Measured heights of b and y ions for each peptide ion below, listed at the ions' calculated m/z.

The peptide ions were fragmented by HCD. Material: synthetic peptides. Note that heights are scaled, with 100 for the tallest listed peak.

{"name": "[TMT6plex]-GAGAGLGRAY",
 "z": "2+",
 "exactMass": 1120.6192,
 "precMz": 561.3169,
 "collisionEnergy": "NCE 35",
 "peaks": {"182.081": [25, "y1"],"253.118": [24, "y2"],"287.192": [14, "b1"],"358.229": [14, "b2"],"409.219": [4, "y3"],"415.250": [11, "b3"],"435.261": [100, "b8^2+"],"466.241": [6, "y4"],"470.780": [24, "b9^2+"],"486.287": [23, "b4"],"543.309": [70, "b5"],"579.325": [3, "y5"],"636.346": [8, "y6"],"656.393": [38, "b6"],"707.383": [5, "y7"],"713.414": [20, "b7"],"764.405": [15, "y8"],"835.442": [10, "y9"]}}

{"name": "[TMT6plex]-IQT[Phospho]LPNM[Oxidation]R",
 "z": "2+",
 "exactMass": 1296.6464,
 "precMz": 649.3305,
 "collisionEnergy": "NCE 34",
 "peaks": {"175.119": [55, "y1"],"322.154": [6, "y2"],"343.254": [100, "b1"],"436.197": [5, "y3"],"471.313": [58, "b2"],"533.250": [73, "y4"],"646.334": [67, "y5"],"652.327": [7, "b3"],"765.411": [12, "b4"]}}

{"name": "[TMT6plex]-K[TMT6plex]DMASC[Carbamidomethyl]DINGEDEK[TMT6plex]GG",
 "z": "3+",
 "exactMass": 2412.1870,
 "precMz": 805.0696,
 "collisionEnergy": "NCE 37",
 "peaks": {"294.218": [1, "b1^2+"],"351.731": [34, "b2^2+"],"417.251": [10, "b3^2+"],"452.770": [8, "b4^2+"],"490.319": [14, "y3"],"496.286": [6, "b5^2+"],"576.301": [6, "b6^2+"],"587.428": [5, "b1"],"619.361": [18, "y4"],"633.815": [100, "b7^2+"],"690.357": [6, "b8^2+"],"702.455": [8, "b2"],"734.388": [12, "y5"],"747.378": [9, "b9^2+"],"775.889": [2, "b10^2+"],"833.496": [2, "b3"],"863.431": [4, "y6"],"897.924": [2, "b12^2+"],"904.533": [4, "b4"],"920.452": [14, "y7"],"991.565": [2, "b5"],"1034.495": [11, "y8"],"1147.579": [4, "y9"],"1266.622": [7, "b7"]}}

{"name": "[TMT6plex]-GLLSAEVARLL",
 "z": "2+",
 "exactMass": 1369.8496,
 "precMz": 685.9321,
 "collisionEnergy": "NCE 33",
 "peaks": {"132.102": [1, "y1"],"245.186": [14, "y2"],"287.192": [19, "b1"],"400.276": [34, "b2"],"401.287": [10, "y3"],"472.324": [5, "y4"],"486.298": [4, "y9^2+"],"513.360": [26, "b3"],"563.843": [100, "b9^2+"],"571.393": [32, "y5"],"600.392": [16, "b4"],"620.385": [31, "b10^2+"],"671.429": [21, "b5"],"700.435": [5, "y6"],"771.472": [8, "y7"],"800.472": [52, "b6"],"858.504": [20, "y8"],"899.540": [14, "b7"],"970.577": [8, "b8"],"971.588": [19, "y9"],"1084.672": [5, "y10"]}}

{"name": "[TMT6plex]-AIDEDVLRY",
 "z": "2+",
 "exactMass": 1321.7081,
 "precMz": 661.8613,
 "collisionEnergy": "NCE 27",
 "peaks": {"182.081": [3, "y1"],"301.207": [9, "b1"],"338.182": [3, "y2"],"414.291": [9, "b2"],"451.266": [3, "y3"],"529.318": [52, "b3"],"550.335": [83, "y4"],"658.361": [14, "b4"],"665.362": [15, "y5"],"773.388": [100, "b5"],"794.404": [51, "y6"],"872.456": [32, "b6"],"909.431": [8, "y7"],"985.540": [15, "b7"],"1022.515": [12, "y8"]}}

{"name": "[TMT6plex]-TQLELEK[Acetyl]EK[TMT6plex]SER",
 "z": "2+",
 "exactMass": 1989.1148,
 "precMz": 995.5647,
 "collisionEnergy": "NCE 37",
 "peaks": {"175.119": [76, "y1"],"331.218": [73, "b1"],"391.194": [21, "y3"],"459.276": [100, "b2"],"524.303": [14, "y6^2+"],"572.361": [58, "b3"],"645.367": [19, "y8^2+"],"701.403": [84, "b4"],"748.451": [51, "y4"],"800.472": [9, "b9^2+"],"814.487": [34, "b5"],"830.459": [15, "y11^2+"],"843.988": [12, "b10^2+"],"877.494": [19, "y5"],"908.509": [34, "b11^2+"],"943.530": [43, "b6"],"1047.600": [44, "y6"],"1113.635": [20, "b7"],"1176.642": [29, "y7"],"1242.678": [25, "b8"],"1289.726": [44, "y8"],"1418.769": [36, "y9"],"1531.853": [25, "y10"],"1659.911": [17, "y11"],"1816.010": [18, "b11"]}}

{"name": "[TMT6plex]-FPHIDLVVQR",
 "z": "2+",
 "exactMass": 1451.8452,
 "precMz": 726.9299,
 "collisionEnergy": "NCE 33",
 "peaks": {"175.119": [16, "y1"],"303.178": [4, "y2"],"377.239": [84, "b1"],"402.246": [4, "y3"],"420.234": [17, "b5^2+"],"474.291": [2, "b2"],"476.776": [22, "b6^2+"],"490.288": [8, "y8^2+"],"501.314": [2, "y4"],"526.311": [12, "b7^2+"],"538.814": [19, "y9^2+"],"575.845": [2, "b8^2+"],"611.350": [8, "b3"],"614.398": [48, "y5"],"724.434": [4, "b4"],"729.425": [12, "y6"],"839.461": [28, "b5"],"842.509": [12, "y7"],"952.545": [4, "b6"],"979.568": [7, "y8"],"1051.614": [8, "b7"],"1076.621": [100, "y9"],"1150.682": [5, "b8"],"1278.741": [7, "b9"]}}

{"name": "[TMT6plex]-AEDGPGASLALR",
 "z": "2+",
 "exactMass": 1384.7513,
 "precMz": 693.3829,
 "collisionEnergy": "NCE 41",
 "peaks": {"175.119": [53, "y1"],"288.203": [5, "y2"],"301.207": [19, "b1"],"359.240": [6, "y3"],"430.250": [15, "b2"],"472.324": [4, "y4"],"545.277": [50, "b3"],"559.356": [4, "y5"],"602.298": [26, "b4"],"630.393": [3, "y6"],"687.415": [4, "y7"],"699.351": [3, "b5"],"756.373": [21, "b6"],"784.468": [7, "y8"],"827.410": [13, "b7"],"841.489": [100, "y9"],"914.442": [27, "b8"],"956.516": [8, "y10"],"1027.526": [8, "b9"],"1085.559": [5, "y11"],"1098.563": [7, "b10"]}}

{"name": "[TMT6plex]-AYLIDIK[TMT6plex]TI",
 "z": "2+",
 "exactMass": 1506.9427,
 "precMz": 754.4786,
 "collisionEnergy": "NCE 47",
 "peaks": {"301.207": [100, "b1"],"464.271": [97, "b2"],"577.355": [54, "b3"],"590.407": [19, "y3"],"638.407": [2, "b7^2+"],"690.439": [13, "b4"],"703.492": [12, "y4"],"805.466": [58, "b5"],"818.518": [7, "y5"],"918.550": [3, "b6"],"931.603": [3, "y6"],"1044.687": [1, "y7"]}}

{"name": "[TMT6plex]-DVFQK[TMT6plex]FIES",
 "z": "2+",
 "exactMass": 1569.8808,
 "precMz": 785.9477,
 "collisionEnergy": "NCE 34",
 "peaks": {"345.197": [50, "b1"],"444.266": [26, "b2"],"538.829": [43, "b5^2+"],"591.334": [18, "b3"],"612.363": [100, "b6^2+"],"668.905": [63, "b7^2+"],"719.393": [26, "b4"],"733.426": [70, "b8^2+"],"852.503": [16, "y5"],"980.561": [7, "y6"],"1127.630": [11, "y7"],"1226.698": [9, "y8"]}}

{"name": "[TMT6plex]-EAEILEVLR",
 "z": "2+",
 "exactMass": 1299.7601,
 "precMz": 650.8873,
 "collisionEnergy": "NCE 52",
 "peaks": {"175.119": [50, "y1"],"288.203": [6, "y2"],"359.213": [26, "b1"],"387.271": [10, "y3"],"430.250": [23, "b2"],"516.314": [2, "y4"],"559.292": [100, "b3"],"629.398": [2, "y5"],"672.377": [40, "b4"],"742.482": [3, "y6"],"785.461": [11, "b5"],"914.503": [4, "b6"],"942.562": [2, "y8"]}}

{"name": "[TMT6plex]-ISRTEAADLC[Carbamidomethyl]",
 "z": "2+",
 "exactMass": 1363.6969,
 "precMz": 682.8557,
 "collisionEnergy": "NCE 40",
 "peaks": {"179.048": [37, "y1"],"292.133": [6, "y2"],"343.254": [5, "b1"],"408.742": [12, "b5^2+"],"444.261": [5, "b6^2+"],"479.780": [7, "b7^2+"],"537.293": [100, "b8^2+"],"593.835": [3, "b9^2+"],"816.478": [2, "b5"],"887.515": [1, "b6"],"1022.457": [1, "y9"],"1073.579": [7, "b8"]}}